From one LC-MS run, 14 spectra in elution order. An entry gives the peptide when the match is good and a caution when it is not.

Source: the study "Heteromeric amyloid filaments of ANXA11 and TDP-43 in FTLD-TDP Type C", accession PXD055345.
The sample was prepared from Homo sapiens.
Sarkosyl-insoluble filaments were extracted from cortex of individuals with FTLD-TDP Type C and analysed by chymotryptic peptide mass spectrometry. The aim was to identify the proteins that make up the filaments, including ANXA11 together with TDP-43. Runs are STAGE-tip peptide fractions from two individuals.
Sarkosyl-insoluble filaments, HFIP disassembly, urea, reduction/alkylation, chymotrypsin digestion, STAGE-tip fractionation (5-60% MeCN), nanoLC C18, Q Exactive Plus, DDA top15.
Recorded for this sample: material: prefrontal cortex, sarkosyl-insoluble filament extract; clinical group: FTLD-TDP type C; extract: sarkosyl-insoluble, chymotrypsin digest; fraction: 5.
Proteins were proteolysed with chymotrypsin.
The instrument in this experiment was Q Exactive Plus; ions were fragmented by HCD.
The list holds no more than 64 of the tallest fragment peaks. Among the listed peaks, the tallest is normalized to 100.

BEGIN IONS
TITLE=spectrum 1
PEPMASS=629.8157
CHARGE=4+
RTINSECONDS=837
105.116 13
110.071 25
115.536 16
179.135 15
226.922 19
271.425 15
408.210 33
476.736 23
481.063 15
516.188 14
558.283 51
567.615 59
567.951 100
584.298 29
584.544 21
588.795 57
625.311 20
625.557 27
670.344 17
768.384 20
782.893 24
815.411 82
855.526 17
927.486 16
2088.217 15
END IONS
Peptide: GGDRGAPKRGSGKDSHHPARTAHY picked at isotope +1
Reliability: 0.60
Identified fragments:
H immonium	110.07
y7++	408.21
y8++	476.74
b17+++	567.62
b17+++ isotope	567.95
parent-NH3++++	625.31
parent-NH3++++ isotope	625.56
b14++	670.34
y7+	815.41

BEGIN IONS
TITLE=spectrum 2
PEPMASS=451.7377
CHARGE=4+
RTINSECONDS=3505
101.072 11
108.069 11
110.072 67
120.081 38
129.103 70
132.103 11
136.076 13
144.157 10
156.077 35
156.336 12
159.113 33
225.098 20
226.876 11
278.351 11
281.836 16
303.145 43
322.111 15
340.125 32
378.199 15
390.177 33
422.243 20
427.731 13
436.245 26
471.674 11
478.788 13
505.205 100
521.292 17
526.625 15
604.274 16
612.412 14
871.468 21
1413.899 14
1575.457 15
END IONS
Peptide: KKLNC(cam)QVIGASVDSHF picked at isotope +1
Reliability: 0.90
Calculated mass: 1801.9145 Da
Protein match: Peroxiredoxin-1 (PRDX1, Q06830)
Species: Homo sapiens
Identified fragments:
Q immonium	101.07
H immonium	110.07
F immonium	120.08
b2++	129.10
internal-SH	225.10
y2+	303.15
internal-DSH	340.13
b6-NH3++	378.20
y3+	390.18
b7-NH3++	427.73
b7++	436.25
y4+	505.21
b9++	521.29
y5+	604.27

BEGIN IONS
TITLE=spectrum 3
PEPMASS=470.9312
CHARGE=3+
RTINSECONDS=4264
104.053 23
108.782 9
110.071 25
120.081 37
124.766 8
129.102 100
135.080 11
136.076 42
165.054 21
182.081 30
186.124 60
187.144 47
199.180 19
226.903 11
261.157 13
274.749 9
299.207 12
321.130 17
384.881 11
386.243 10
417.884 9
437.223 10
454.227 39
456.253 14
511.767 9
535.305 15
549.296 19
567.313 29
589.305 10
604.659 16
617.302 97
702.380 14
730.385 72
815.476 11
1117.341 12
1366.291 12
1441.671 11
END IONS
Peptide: YRAPEIIIGKSY picked at isotope +1
Reliability: 0.90
Calculated mass: 1408.7715 Da
Protein match: Serine/threonine-protein kinase PRP4 homolog (PRP4K, Q13523)
Species: Homo sapiens
Identified fragments:
Y immonium	136.08
y1+	182.08
internal-IGK	299.21
y4+	454.23
y5-H2O+	549.30
y5+	567.31
a5+	589.31
b5+	617.30
b6+	730.39

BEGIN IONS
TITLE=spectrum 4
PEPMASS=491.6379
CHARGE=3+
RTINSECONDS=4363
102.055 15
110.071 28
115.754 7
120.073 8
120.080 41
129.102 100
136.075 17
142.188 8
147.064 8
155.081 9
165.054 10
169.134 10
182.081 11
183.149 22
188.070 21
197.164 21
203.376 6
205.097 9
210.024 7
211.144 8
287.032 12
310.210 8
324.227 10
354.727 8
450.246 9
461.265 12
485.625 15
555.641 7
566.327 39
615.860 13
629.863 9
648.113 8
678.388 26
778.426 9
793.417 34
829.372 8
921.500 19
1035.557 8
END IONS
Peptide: KIVPIKDIRNLY picked at isotope +1
Reliability: 0.99
Calculated mass: 1470.8922 Da
Protein match: Insulin-degrading enzyme (IDE, P14735)
Species: Homo sapiens
Identified fragments:
Y immonium	136.08
y1+	182.08
b4-NH3++	211.14
internal-IVP	310.21
b3-NH3+	324.23
y7++	461.27
parent-NH3+++	485.63
y9++	566.33
y10++	615.86
y5+	678.39
y6+	793.42
y7+	921.50

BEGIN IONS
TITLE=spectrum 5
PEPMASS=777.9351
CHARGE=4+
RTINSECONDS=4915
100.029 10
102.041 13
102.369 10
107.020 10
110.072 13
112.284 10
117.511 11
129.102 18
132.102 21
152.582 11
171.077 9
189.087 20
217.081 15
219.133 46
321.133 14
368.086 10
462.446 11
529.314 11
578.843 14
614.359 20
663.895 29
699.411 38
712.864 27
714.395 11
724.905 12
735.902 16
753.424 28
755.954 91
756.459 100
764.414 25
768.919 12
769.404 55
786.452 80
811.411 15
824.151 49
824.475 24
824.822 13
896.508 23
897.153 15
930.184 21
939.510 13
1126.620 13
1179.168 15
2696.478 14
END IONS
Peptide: GGKRTSDKVKVAVAIPNRPPDAVLTDTTSL picked at isotope +2
Reliability: 0.90
Calculated mass: 3105.7146 Da
Protein match: Peroxisomal multifunctional enzyme type 2 (HSD17B4, P51659)
Species: Homo sapiens
Identified fragments:
y1+	132.10
internal-TS-H2O	171.08
internal-TS	189.09
internal-TD	217.08
y2+	219.13
b10++	529.31
b11++	578.84
b12++	614.36
b13++	663.90
b14++	699.41
b22+++	753.42
b15++	755.95
b15++ isotope	756.46
b23+++	786.45
b24+++	824.15
b23++	1179.17

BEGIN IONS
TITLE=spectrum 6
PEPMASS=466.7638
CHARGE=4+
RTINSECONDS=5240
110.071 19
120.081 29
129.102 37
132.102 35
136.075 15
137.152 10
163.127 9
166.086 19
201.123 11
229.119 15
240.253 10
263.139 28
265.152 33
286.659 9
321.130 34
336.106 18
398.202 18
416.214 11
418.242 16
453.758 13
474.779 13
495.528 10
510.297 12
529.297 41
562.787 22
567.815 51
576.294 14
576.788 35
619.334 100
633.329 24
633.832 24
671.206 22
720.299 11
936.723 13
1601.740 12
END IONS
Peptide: IDITVRHIADLSPGDKL picked at isotope +1
Reliability: 0.90
Calculated mass: 1862.0262 Da
Protein match: NCK-interacting protein with SH3 domain (NCKIPSD, Q9NZQ3)
Species: Homo sapiens
Identified fragments:
H immonium	110.07
y1+	132.10
a2+	201.12
b2+	229.12
y5++	265.15
internal-PGDK	398.20
b7++	418.24
b8++	474.78
b9++	510.30
y5+	529.30
b10++	567.82

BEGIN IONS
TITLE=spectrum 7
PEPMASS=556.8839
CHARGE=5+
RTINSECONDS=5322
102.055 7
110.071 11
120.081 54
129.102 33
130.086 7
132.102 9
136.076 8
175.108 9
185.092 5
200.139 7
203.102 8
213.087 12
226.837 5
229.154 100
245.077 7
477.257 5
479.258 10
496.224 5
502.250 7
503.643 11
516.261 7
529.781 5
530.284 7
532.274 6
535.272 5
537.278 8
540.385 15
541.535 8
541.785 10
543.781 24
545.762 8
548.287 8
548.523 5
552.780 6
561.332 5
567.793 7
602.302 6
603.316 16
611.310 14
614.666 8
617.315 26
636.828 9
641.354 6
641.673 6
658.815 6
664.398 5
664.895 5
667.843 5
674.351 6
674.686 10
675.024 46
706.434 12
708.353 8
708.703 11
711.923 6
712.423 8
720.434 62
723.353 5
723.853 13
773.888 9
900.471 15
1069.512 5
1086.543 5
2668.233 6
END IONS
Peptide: KLRFPAEDEFPDLSAHNNHMAKVL picked at isotope +1
Reliability: 0.90
Calculated mass: 2778.3912 Da
Protein match: Creatine kinase B-type (CKB, P12277)
Species: Homo sapiens
Identified fragments:
E immonium	102.06
H immonium	110.07
F immonium	120.08
y1+	132.10
b8++	479.26
y14+++	516.26
y9++	532.27
b9-NH3++	535.27
b9++	543.78
y5+	561.33
y10++	567.79
y11-H2O++	602.30
y11++	611.31
b10++	617.32
y12++	667.84
b12++	723.35
b12++ isotope	723.85
y14++	773.89
y19++	1069.51
b9+	1086.54

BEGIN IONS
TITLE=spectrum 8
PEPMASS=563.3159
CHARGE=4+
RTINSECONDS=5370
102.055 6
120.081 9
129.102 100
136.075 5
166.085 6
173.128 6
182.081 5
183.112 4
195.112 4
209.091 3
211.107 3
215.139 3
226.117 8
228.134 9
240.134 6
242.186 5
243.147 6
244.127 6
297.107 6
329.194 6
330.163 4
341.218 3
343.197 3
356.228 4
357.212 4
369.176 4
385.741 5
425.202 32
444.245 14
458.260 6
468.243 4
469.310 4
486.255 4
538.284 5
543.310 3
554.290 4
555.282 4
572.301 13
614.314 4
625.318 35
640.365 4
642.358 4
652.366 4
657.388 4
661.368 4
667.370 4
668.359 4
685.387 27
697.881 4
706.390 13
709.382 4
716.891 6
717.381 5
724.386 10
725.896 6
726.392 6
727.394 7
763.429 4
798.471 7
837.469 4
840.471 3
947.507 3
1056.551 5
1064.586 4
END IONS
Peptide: LNKTDLLEEKVQIVSIKDY picked at isotope +2
Reliability: 0.99
Calculated mass: 2247.2362 Da
Protein match: Guanine nucleotide-binding protein subunit alpha-13 (GNA13, Q14344)
Species: Homo sapiens
Identified fragments:
E immonium	102.06
Y immonium	136.08
y1+	182.08
b2-NH3+	211.11
b2+	228.13
internal-IK	242.19
internal-KD	244.13
y2+	297.11
internal-TDL	330.16
internal-VQI	341.22
b6++	343.20
b3+	356.23
internal-EKV	357.21
y3+	425.20
internal-SIKD	444.25
internal-KTDL	458.26
internal-KVQI	469.31
internal-EEKV	486.26
y4+	538.28
b5-H2O+	554.29
b5-NH3+	555.28
b5+	572.30
y5+	625.32
b11++	642.36
y11-H2O++	652.37
a6+	657.39
y11++	661.37
b6-H2O+	667.37
b6-NH3+	668.36
b6+	685.39
b12-NH3++	697.88
b12++	706.39
y12-H2O++	716.89
y12-NH3++	717.38
y6+	724.39
y12++	725.90
y12++ isotope	726.39
b7+	798.47
y7+	837.47
y8-H2O+	947.51
b9+	1056.55
y9+	1064.59

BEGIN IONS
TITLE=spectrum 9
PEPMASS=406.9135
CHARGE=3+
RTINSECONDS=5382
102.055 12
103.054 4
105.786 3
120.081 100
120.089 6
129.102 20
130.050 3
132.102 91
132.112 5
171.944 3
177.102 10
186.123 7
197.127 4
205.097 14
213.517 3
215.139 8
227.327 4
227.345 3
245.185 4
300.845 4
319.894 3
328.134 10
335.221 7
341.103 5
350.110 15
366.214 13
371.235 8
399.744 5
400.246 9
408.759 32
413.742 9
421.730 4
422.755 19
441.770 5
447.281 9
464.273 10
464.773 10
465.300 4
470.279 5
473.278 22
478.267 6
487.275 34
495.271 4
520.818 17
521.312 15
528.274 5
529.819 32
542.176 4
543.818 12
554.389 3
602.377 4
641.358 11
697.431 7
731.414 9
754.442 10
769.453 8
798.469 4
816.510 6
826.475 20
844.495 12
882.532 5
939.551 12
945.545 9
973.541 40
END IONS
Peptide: FGKLREIELL picked at isotope +1
Reliability: 0.99
Calculated mass: 1216.7180 Da
Protein match: Microtubule-associated protein RP/EB family member 2 (MAPRE2, Q15555)
Species: Homo sapiens
Identified fragments:
E immonium	102.06
F immonium	120.08
y1+	132.10
a2+	177.10
internal-GK	186.12
b2+	205.10
y2+	245.19
b6++	366.21
b7-H2O++	413.74
b7++	422.76
b8-H2O++	478.27
b8++	487.28
internal-REIE	528.27
b9++	543.82
b5+	602.38
b6+	731.41
y6-H2O+	754.44
a7+	816.51
b7+	844.50
a8+	945.55
b8+	973.54

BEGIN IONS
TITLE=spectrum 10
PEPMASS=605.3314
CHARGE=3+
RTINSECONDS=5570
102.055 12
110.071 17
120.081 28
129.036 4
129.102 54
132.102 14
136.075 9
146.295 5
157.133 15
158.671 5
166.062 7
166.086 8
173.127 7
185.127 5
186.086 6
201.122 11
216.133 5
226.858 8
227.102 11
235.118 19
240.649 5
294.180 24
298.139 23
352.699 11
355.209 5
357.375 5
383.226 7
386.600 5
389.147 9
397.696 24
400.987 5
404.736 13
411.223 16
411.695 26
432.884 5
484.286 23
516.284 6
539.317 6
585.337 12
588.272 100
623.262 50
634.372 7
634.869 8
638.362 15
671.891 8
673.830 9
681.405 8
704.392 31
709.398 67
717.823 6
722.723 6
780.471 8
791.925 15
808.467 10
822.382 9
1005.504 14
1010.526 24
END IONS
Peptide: VRLDPGAVSDVPEAIKF picked at isotope +1
Reliability: 0.99
Calculated mass: 1811.9781 Da
Protein match: Phosphatidylinositol 4-kinase alpha (PI4KA, P42356)
Species: Homo sapiens
Identified fragments:
E immonium	102.06
b2-NH3++	120.08
y1+	166.09
y2+	294.18
internal-PEA	298.14
y6++	352.70
b7++	355.21
b8++	404.74
internal-PEAI	411.22
b4+	484.29
internal-PEAIK	539.32
b6+	638.36
a7+	681.41
y6+	704.39
b7+	709.40
a8+	780.47
b8+	808.47
b10+	1010.53

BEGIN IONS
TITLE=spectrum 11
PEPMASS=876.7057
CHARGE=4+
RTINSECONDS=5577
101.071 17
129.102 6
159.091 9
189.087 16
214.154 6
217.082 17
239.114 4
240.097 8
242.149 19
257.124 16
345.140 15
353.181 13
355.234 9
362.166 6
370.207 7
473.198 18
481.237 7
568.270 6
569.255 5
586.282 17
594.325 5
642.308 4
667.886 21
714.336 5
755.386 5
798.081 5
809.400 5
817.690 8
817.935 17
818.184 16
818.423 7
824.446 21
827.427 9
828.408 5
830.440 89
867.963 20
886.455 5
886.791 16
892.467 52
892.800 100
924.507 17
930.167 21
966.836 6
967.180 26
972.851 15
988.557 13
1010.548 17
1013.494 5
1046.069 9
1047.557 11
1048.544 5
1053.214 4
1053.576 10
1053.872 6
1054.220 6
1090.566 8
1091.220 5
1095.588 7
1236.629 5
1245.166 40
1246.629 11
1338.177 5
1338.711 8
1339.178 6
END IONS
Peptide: SEQQLQLWPSDVDKLSPTDNLPRGSRAHITL picked at isotope +2
Reliability: 0.98
Calculated mass: 3500.8012 Da
Protein match: 2',3'-cyclic-nucleotide 3'-phosphodiesterase (CNP, P09543)
Species: Homo sapiens
Identified fragments:
Q immonium	101.07
W immonium	159.09
a2+	189.09
b2+	217.08
y4++	242.15
internal-QQ	257.12
b3+	345.14
internal-LQL	355.23
internal-QQL	370.21
b4+	473.20
b5-H2O+	568.27
b5-NH3+	569.26
b5+	586.28
internal-PSDVDK	642.31
y12++	667.89
b6+	714.34
y22+++	798.08
b7-H2O+	809.40
y15++	824.45
b7+	827.43
y23+++	830.44
y16++	867.96
y24+++	892.47
y24+++ isotope	892.80
y17++	924.51
y25+++	930.17
y26+++	972.85
y18++	988.56
y27+++	1010.55
b8+	1013.49
y19++	1046.07
y28+++	1053.21
b29+++	1090.57
y20++	1095.59
y23-NH3++	1236.63
y23++	1245.17
b22++	1246.63
y24++	1338.18

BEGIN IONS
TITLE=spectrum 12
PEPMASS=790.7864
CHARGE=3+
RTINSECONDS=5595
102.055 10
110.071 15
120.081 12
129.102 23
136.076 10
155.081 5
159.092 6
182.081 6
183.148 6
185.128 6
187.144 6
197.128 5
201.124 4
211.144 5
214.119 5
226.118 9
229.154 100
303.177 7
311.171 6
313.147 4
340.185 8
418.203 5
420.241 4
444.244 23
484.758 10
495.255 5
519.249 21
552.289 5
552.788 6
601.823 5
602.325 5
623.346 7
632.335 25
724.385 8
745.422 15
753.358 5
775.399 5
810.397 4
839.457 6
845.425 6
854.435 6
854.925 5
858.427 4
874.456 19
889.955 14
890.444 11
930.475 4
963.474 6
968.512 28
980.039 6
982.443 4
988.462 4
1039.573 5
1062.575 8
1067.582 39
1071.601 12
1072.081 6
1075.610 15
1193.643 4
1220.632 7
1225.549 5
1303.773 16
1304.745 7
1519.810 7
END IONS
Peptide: ALN(deam)RIAAQEVPIEIKPVNPSPL
Reliability: 0.50
Runners-up: ALNRIAAQ(deam)EVPIEIKPVNPSPL (confidence 0.05)
The site of the modification is ambiguous.
Identified fragments under the best match:
E immonium	102.06
b2+	185.13
y2-H2O+	211.14
y2+	229.15
internal-PVN	311.17
internal-PIE	340.19
b8++	420.24
b9++	484.76
internal-PVNPS	495.26
b6-NH3+	623.35
b8+	839.46
b9+	968.51
b20-H2O++	1062.58
b10+	1067.58
b20++	1071.60
y10-H2O+	1075.61
y12+	1303.77

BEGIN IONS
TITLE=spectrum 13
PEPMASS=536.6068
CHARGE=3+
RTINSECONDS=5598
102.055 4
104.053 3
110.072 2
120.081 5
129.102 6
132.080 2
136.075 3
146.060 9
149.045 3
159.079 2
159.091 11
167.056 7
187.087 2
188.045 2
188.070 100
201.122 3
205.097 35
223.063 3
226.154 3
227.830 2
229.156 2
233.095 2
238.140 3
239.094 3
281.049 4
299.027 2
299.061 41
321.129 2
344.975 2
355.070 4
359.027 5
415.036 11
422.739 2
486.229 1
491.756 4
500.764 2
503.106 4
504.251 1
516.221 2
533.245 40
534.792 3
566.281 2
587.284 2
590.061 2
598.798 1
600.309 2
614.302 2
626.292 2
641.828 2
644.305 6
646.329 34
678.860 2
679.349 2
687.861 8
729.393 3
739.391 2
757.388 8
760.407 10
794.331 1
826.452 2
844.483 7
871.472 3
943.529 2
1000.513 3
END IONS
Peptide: RNFDIPKEMTGIW picked at isotope +1
Reliability: 0.99
Calculated mass: 1605.7973 Da
Protein match: Chloride intracellular channel protein 4 (CLIC4, Q9Y696)
Species: Homo sapiens
Identified fragments:
E immonium	102.06
M immonium	104.05
F immonium	120.08
W immonium	159.09
y1-H2O+	187.09
y1+	205.10
b8-H2O++	491.76
b8++	500.76
b4-NH3+	516.22
b4+	533.25
b9++	566.28
internal-PKEMT	587.28
internal-PKEMTG	644.31
b5+	646.33
b7+	871.47
b8+	1000.51

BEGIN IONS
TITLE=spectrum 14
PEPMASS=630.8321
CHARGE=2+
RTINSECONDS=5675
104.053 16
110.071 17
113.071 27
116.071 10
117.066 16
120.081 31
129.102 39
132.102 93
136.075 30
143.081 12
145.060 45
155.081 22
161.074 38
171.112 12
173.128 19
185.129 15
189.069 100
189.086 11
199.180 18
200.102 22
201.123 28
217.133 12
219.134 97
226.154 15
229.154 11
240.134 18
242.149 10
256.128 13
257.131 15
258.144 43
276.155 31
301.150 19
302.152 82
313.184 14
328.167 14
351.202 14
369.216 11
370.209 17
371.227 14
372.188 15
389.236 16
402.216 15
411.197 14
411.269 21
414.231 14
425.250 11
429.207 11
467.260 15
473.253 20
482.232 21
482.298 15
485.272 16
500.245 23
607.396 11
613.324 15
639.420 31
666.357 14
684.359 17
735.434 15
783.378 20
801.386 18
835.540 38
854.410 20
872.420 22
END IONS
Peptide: GMLAGAATGAALGSL
Reliability: 0.99
Calculated mass: 1259.6544 Da
Error: -3.7 ppm
Protein match: Pleckstrin homology domain-containing family B member 1 (PLEKHB1, Q9UF11)
Species: Homo sapiens
Specificity: one end was not made by the enzyme
Identified fragments:
M immonium	104.05
internal-GS-CO	117.07
y1+	132.10
internal-AA	143.08
internal-GS	145.06
a2+	161.07
internal-LG	171.11
internal-LA	185.13
b2+	189.07
internal-AGA	200.10
y2-H2O+	201.12
y2+	219.13
internal-LAG	242.15
y3-H2O+	258.14
y3+	276.16
internal-GAAT	301.15
b3+	302.15
internal-LAGA	313.18
y4-H2O+	371.23
y4+	389.24
b10-H2O+	783.38
b10+	801.39
b11-H2O+	854.41
b11+	872.42